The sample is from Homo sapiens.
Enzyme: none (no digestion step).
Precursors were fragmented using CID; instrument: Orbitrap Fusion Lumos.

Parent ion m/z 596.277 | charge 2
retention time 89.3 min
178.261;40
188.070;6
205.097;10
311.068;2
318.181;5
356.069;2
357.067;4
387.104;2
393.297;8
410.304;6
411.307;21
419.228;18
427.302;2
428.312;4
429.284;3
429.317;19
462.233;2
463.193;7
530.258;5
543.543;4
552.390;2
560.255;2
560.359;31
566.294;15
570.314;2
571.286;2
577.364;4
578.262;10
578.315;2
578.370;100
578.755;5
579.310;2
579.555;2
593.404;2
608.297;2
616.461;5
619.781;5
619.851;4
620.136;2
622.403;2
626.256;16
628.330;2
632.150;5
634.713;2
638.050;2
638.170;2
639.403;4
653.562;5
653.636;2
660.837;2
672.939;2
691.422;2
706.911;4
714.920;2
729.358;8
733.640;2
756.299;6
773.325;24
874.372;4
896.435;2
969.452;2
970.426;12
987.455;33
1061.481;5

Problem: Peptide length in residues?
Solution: Its length is 9 residues.

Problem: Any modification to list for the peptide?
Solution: No, nothing to report.

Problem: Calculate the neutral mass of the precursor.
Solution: It is 1190.539 Da, since (m/z − 1.00728) × 2 gives that value.

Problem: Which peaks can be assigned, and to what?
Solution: {"205.10": "y1+", "318.18": "y2+", "419.23": "y3+", "463.19": "b4+", "566.29": "y4+", "626.26": "b5+", "729.36": "y5+", "756.30": "b6-NH3+", "773.33": "b6+", "874.37": "b7+", "896.44": "y7-H2O+", "969.45": "b8-H2O+", "970.43": "b8-NH3+", "987.46": "b8+"}

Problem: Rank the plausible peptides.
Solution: NYGQYFTLW (high, 99%)

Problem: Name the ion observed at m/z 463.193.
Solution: m/z: 463.193 | Ion: b4+ | Description: the first 4 residues (NYGQ), charge 1+

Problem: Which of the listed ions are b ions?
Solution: b4, b5, b6, b7 and b8.